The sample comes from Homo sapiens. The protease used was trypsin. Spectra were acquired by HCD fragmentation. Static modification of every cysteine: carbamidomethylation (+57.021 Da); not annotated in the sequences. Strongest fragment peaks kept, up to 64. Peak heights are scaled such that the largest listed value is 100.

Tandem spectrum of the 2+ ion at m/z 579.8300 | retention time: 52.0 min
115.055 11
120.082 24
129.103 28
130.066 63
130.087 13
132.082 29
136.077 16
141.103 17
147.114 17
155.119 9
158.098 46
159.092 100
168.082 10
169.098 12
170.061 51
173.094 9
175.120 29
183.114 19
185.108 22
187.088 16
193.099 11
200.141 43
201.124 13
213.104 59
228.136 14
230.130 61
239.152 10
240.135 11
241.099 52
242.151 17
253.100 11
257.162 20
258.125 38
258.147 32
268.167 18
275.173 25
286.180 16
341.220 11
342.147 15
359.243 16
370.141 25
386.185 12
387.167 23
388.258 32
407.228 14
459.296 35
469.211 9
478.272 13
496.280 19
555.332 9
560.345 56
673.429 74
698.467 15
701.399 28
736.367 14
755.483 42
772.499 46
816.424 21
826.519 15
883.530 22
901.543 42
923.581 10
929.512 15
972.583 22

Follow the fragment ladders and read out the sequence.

The precursor's neutral mass is 1157.645 Da, given m/z 579.8300 and charge 2+.

y series, read from the C-terminus, starting from water plus a proton (19.018):
y1 147.114: +128.096 = K
y2 275.173: +128.059 = Q
y3 388.258: +113.085 = L/I
y4 459.296: +71.038 = A
y5 560.345: +101.049 = T
y6 673.429: +113.084 = L/I
y7 772.499: +99.070 = V
y8 901.543: +129.044 = possibly E
y9 972.583: +71.040 = A
Going from the last y ion to the whole peptide (MH+): 186.07 = W

Beginning at a proton (1.007), read the b ions from the N-terminus:
b2 258.125: +257.118 = maybe A + W, or E + K, or E + Q; order not shown
b3 387.167: +129.042 = possibly E

The steps fix WA[129.042 Da]VLTALQK, where a mass stands for residues that they leave open. Leu and Ile weigh the same, so both are written L.

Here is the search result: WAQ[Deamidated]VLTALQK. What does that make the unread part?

Q[Deamidated] accounts for the 129.042 gap (calc. 129.043).
Whole peptide: calculated 1157.644 Da, measured 1157.645.

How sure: high
Annotation:
159.092  W immonium
673.429  y6
230.130  a2
560.345  y5
772.499  y7
901.543  y8
258.125  b2
459.296  y4
258.147  y2-NH3
388.258  y3
129.103  y1-H2O
275.173  y2
370.141  b3-NH3
387.167  b3
972.583  y9
883.530  y8-H2O
257.162  y2-H2O
268.167  int(LTA-H2O)
242.151  int(LQ)
147.114  y1
286.180  int(LTA)
130.087  y1-NH3
469.211  b4-NH3
173.094  int(TA)